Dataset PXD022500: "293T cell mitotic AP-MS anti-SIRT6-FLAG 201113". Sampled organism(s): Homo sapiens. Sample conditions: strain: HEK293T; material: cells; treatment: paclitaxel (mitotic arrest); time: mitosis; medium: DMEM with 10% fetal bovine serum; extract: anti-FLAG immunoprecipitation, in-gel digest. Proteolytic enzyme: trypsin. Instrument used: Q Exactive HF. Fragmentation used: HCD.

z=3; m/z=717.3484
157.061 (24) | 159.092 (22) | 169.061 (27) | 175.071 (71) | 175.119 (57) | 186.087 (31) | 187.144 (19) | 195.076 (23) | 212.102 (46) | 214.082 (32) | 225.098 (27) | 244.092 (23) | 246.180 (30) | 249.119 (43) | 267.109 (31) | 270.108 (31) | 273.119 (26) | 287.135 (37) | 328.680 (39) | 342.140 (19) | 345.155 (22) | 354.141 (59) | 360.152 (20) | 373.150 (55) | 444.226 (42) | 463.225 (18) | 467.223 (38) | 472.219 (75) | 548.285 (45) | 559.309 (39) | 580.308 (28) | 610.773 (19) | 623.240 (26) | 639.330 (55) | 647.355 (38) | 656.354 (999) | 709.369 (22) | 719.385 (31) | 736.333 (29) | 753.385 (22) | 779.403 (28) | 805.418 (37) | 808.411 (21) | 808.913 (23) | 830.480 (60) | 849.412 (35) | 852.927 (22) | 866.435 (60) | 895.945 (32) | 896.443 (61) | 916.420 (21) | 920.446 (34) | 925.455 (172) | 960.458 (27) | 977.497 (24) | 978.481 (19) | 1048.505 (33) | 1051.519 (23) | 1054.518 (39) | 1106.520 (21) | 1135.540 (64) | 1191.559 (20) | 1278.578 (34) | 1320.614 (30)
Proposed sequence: SSGQSAQLLSHEPGDPPC(+71.04)LR, 40%
Fragment annotation: 656.354 y5, 925.455 y8, 175.071 b2, 896.443 y16(2+) iso1, 354.141 int SHE, 175.119 y1, 639.330 y5-NH3, 328.680 y5(2+), 559.309 y4, 467.223 int LSHE, 287.135 int QSA, 1278.578 y11, 895.945 y16(2+), 214.082 b3-H2O, 267.109 int HE, 270.108 int PGD, 186.087 int GQ, 225.098 int SH, 273.119 int SGQ, 157.061 b2-H2O, 1191.559 y10, 360.152 b4, 342.140 b4-H2O, 463.225 y8(2+)